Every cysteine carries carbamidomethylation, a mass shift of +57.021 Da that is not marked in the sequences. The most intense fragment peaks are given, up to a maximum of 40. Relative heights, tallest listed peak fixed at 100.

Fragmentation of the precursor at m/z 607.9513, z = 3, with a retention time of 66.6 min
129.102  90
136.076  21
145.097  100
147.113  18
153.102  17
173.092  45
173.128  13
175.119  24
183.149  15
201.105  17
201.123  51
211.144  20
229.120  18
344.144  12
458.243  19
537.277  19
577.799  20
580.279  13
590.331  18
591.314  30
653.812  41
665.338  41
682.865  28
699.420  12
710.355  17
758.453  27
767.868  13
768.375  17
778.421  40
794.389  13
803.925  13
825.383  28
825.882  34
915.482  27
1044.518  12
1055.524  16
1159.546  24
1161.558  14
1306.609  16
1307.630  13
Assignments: 175.119 is y1, 537.277 is y4, 665.338 is y5, 778.421 is y6, 915.482 is y7, 458.243 is y7^2+, 1044.518 is y8, 1159.546 is y9, 580.279 is y9^2+, 1306.609 is y10, 653.812 is y10^2+, 710.355 is y11^2+, 767.868 is y12^2+, 825.383 is y13^2+, 173.092 is b2, 145.097 is a2, 201.123 is internal DI-28, 229.120 is internal DI, 344.144 is internal DDI, 768.375 is y12^2+ M+1, 825.882 is y13^2+ M+1
Sequence: TADDIFDEHLQNFTR
Certainty: 99%
Formula: C79H116N22O28
Precursor error: -0.5 ppm
Matched intensity: 60%
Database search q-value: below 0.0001
Residues the ladder does not order: T1-A2, N12-T14

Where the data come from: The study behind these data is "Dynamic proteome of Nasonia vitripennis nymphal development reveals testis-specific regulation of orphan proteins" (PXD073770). Origin (species): Nasonia vitripennis. Digest: trypsin. Source instrument: Q Exactive HF.